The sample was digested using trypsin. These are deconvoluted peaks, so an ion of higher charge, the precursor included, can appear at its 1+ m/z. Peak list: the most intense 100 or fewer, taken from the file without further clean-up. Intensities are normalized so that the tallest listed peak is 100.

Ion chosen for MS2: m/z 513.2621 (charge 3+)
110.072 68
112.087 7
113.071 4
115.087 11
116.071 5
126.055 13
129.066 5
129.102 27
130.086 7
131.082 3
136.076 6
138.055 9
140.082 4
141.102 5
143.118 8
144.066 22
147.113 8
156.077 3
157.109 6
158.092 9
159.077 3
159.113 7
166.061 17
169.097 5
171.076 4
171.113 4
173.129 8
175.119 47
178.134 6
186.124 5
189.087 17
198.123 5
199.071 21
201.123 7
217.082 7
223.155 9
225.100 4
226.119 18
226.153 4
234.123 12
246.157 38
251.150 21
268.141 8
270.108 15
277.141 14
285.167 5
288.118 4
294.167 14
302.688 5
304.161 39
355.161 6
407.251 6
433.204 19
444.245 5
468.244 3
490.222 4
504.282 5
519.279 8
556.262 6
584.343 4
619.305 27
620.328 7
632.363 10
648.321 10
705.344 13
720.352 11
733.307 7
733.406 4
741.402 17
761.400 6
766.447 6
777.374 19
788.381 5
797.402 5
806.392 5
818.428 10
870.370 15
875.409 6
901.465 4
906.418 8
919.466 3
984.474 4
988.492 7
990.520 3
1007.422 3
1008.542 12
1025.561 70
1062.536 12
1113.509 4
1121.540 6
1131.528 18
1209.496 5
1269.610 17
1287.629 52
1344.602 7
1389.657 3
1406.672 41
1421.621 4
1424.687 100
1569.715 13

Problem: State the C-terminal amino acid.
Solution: Arginine (R)

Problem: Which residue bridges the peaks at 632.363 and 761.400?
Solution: That is a gap of 129.037, so it matches glutamate (E) (residue mass 129.043).

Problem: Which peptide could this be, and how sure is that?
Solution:
1) LHRPQEGTSVEER	0.99

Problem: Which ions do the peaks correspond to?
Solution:
mz,ion
1424.687,y12
110.072,Imm-H
1287.629,y11
175.119,y1
1406.672,y12-H2O
304.161,y2
619.305,y5
251.150,b2
433.204,y3
777.374,y7
1131.528,y10
226.119,PQ internal
1269.610,y11-H2O
189.087,TS internal
270.108,EGT-H2O internal
294.167,HR internal
720.352,y6
632.363,b5
818.428,b7
158.092,y1-NH3
223.155,a2
519.279,HRPQ internal
906.418,y8
112.087,Imm-R-NH3
988.492,b9-H2O
407.251,b3
761.400,b6
355.161,PQE internal
157.109,y1-H2O
198.123,PQ-CO internal
1113.509,y10-H2O
171.076,TS-H2O internal
288.118,EGT internal
733.406,a6
901.465,b8-H2O
919.466,b8
131.082,GT-CO internal
159.077,GT internal

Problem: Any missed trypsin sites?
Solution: None.

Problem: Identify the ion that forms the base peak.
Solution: The signal at m/z 1424.687 is annotated y12: the last 12 residues (HRPQEGTSVEER), charge 1+.

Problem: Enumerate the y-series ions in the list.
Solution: y1, y2, y3, y5, y6, y7, y8, y10, y11 and y12.